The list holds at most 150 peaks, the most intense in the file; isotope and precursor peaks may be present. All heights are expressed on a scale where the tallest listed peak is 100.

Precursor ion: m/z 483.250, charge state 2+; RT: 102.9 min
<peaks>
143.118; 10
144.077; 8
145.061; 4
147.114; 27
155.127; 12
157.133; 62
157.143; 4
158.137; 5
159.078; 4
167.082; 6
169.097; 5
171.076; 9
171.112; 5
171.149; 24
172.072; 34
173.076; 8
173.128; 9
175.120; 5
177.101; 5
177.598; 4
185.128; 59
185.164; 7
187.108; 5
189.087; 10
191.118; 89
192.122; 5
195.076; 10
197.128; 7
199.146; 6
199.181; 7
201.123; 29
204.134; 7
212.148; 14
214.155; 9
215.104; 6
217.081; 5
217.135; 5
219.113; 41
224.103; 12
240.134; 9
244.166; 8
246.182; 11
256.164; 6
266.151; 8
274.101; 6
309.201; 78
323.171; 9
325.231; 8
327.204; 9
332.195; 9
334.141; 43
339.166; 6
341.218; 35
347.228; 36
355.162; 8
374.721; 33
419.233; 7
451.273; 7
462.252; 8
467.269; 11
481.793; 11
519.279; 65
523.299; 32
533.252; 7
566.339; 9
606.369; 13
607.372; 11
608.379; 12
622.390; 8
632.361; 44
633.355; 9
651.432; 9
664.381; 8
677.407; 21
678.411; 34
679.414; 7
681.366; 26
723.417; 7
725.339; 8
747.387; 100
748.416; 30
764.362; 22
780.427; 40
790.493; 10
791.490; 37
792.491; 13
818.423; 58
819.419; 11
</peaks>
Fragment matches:
y_1 +K 147.114
y_2 +V 246.182
y_3 +T 347.228
y_4 +N(deam) 462.252
y_5 +G 519.279
y_6 +I 632.361
y_7 +D 747.387
y_8 +A 818.423
b_2 +FA 219.113
b_3 +D 334.141
a_2 191.118
internal-GN(deam)T 274.101
a_2 isotope 192.122
Top candidate: FADIGN(deam)TVK
Confidence: secure
Mods: deamidation on N6; Formula: C43H68N10O15; Cleavages seen: 8 of 8; Source protein: Uridine 5'-monophosphate synthase (UMPS, P11172); Position in protein: 315-323; Protein's organism: Homo sapiens; Measured neutral mass: 964.485 Da; Residues the ladder does not order: none

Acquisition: Sample species: Homo sapiens. Cleavage enzyme: trypsin. Dissociation method: HCD.